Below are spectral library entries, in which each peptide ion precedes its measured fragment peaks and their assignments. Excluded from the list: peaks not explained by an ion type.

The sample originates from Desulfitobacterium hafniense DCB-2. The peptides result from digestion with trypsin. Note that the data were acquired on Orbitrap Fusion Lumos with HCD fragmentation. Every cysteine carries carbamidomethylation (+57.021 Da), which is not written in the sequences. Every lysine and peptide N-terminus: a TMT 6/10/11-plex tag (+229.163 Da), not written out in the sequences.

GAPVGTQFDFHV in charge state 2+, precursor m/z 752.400
101.07 4 imm(Q)
110.07 93 imm(H)
120.08 29 imm(F)
230.12 6 int. TQ
230.17 34 cleaved tag
237.14 11 y2-18
255.15 62 y2
257.14 9 int. FH-28
263.11 4 int. FD
285.14 21 int. FH
287.14 4 int. GTQ
287.19 21 b1
330.24 27 a2
358.23 59 b2
400.16 5 int. DFH
402.22 9 y3
455.29 9 b3
526.36 16 a4
554.35 41 b4
611.38 34 b5
684.43 9 a6
694.42 8 b6-18
712.42 20 b6
812.49 10 a7
822.47 4 b7-18
840.48 23 b7
959.56 5 a8
987.56 7 b8
1084.57 5 b9-18
1085.56 4 b9-17
1102.58 100 b9
1146.57 4 y10
1221.65 13 a10
1249.65 16 b10
How sure: confident

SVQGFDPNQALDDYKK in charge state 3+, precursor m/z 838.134
120.08 14 imm(F)
212.10 15 int. PN
230.17 100 cleaved tag
289.21 10 a1
317.20 30 b1
340.16 9 int. PNQ
376.28 24 y1
388.28 14 a2
416.27 20 b2
448.81 11 y3^2
506.32 7 y4^2
506.82 9 y4^2 iso1
516.34 8 a3
544.33 23 b3
601.36 20 b4
720.43 12 a5
733.54 5 y2
748.43 11 b5
825.47 5 y10^2
846.43 4 b6-17
863.45 65 b6
896.60 12 y3
1011.63 8 y4
1126.66 9 y5
1239.75 7 y6
1240.75 7 y6 iso1
How sure: confident

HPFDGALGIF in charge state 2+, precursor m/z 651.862
120.08 11 imm(F)
230.17 28 cleaved tag
367.23 100 b1
392.21 62 b5^2
417.18 19 int. PFDG
427.73 60 b6^2
726.38 21 b4
783.40 20 b5
826.45 24 a6
854.44 49 b6
1024.55 37 b8
How sure: fairly confident

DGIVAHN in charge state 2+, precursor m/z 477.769
110.07 100 imm(H)
133.06 4 y1
181.11 7 int. AH-28
209.11 10 int. AH
230.17 11 cleaved tag
252.11 7 y2-18
253.10 9 y2-17
270.12 19 y2
308.17 1 int. VAH
324.13 3 y3-17
341.16 4 y3
345.20 12 b1
374.23 3 a2
402.22 21 b2
469.26 1 parent-17^2
487.31 31 a3
515.31 68 b3
586.38 13 a4
614.38 75 b4
657.42 10 a5
685.41 53 b5
How sure: confident